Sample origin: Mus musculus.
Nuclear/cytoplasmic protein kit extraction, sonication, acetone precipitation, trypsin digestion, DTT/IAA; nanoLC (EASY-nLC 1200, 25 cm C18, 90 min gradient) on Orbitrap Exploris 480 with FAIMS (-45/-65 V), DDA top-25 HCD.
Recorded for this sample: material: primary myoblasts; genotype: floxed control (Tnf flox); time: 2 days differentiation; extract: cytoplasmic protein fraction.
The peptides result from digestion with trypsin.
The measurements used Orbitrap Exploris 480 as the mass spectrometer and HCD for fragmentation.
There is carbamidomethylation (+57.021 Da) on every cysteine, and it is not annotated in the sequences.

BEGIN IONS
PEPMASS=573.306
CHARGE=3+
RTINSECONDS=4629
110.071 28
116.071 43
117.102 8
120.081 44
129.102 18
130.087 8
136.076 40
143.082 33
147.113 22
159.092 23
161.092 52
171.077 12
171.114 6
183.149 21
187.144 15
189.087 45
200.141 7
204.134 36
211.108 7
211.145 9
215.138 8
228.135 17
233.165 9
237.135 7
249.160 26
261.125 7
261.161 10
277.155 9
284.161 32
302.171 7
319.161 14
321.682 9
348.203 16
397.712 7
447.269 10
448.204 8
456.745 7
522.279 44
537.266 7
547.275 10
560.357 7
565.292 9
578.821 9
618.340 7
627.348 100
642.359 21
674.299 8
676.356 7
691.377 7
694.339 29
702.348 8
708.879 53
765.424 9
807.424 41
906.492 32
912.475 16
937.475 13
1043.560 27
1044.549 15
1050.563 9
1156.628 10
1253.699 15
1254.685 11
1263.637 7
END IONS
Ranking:
* VQNLGFFPIHGVMMK	90%
Molecular formula: C80H124N20O18S2
Share of listed intensity explained: 17%
Cleavages seen: 6 of 14
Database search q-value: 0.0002
Protein match: Integrin alpha-11 (Itga11, P61622)
Marked peaks: Imm-H at 110.071, Imm-F at 120.081, y1-H2O at 129.102, y1-NH3 at 130.087, y1 at 147.113, a2 at 200.141, b2-NH3 at 211.108, b2 at 228.135, y2-NH3 at 261.125, y8++ at 456.745, y5 at 565.292, y6 at 702.348, y8 at 912.475, y11 at 1263.637